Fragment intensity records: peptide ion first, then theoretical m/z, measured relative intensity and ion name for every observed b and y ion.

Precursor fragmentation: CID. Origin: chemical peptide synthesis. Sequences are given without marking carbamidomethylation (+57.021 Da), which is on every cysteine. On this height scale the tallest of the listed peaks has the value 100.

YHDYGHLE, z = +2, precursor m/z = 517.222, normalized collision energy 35
    228.116  7 "y(4) 2+"
    261.145  20 "y(2)"
    301.130  90 "b(2)"
    387.154  62 "b(6) 2+"
    398.203  8 "y(3)"
    416.156  19 "b(3)"
    435.691  68 "y(7) 2+"
    443.696  80 "b(7) 2+"
    455.225  6 "y(4)"
    579.220  4 "b(4)"
    618.288  22 "y(5)"
    636.241  3 "b(5)"
    733.315  100 "y(6)"
    773.300  50 "b(6)"
    870.374  2 "y(7)"
    886.384  3 "b(7)"

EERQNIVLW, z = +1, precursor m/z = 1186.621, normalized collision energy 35
    415.194  6 "b(3)"
    543.252  3 "b(4)"
    657.295  5 "b(5)"
    770.379  6 "b(6)"
    772.435  1 "y(6)"
    869.448  16 "b(7)"
    928.536  68 "y(7)"
    982.532  64 "b(8)"
    1057.579  100 "y(8)"

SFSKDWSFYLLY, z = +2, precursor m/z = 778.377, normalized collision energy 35
    295.165  9 "y(2)"
    322.140  2 "b(3)"
    408.249  3 "y(3)"
    450.235  5 "b(4)"
    493.224  1 "b(8) 2+"
    565.262  4 "b(5)"
    571.313  12 "y(4)"
    574.756  6 "b(9) 2+"
    617.811  1 "y(9) 2+"
    631.298  53 "b(10) 2+"
    661.327  6 "y(10) 2+"
    687.840  100 "b(11) 2+"
    718.381  5 "y(5)"
    734.861  3 "y(11) 2+"
    751.341  27 "b(6)"
    805.413  6 "y(6)"
    838.373  9 "b(7)"
    985.441  19 "b(8)"
    991.492  4 "y(7)"
    1106.519  2 "y(8)"
    1148.505  16 "b(9)"
    1261.589  30 "b(10)"
    1321.646  4 "y(10)"
    1374.673  5 "b(11)"